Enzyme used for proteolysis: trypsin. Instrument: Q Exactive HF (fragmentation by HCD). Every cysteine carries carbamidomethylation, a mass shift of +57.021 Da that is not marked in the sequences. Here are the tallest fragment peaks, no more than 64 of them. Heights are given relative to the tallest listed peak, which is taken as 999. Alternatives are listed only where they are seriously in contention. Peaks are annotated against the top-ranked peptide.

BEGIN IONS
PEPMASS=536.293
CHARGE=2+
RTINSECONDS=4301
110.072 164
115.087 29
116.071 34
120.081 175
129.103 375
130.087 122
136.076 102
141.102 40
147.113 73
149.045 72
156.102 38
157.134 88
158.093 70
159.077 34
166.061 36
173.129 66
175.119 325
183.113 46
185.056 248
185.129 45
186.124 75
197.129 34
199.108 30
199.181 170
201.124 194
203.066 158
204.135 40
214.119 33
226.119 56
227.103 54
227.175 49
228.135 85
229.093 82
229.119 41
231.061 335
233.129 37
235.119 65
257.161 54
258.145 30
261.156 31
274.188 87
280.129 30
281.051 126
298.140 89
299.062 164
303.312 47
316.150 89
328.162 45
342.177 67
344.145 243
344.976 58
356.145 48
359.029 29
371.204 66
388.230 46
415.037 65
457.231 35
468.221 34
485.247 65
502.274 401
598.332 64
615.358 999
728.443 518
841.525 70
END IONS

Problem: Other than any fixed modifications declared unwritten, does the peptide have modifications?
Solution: No, nothing to report.

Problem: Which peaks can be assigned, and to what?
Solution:
175.119: y1
274.188: y2
388.230: y3
502.274: y4
615.358: y5
728.443: y6
841.525: y7
231.061: b2
344.145: b3
457.231: b4
158.093: y1-17
257.161: y2-17
371.204: y3-17
485.247: y4-17
598.332: y5-17
203.066: a2
316.150: a3
186.124: internal-NV-28
199.181: internal-LL-28
201.124: internal-DL-28
214.119: internal-NV
227.175: internal-LL
228.135: internal-LN
229.093: internal-NN
229.119: internal-DL
328.162: internal-NNV
342.177: internal-LNN

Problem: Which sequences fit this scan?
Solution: DDLLLNNVR (confidence 0.99)

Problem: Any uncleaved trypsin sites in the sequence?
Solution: Missed cleavages: none.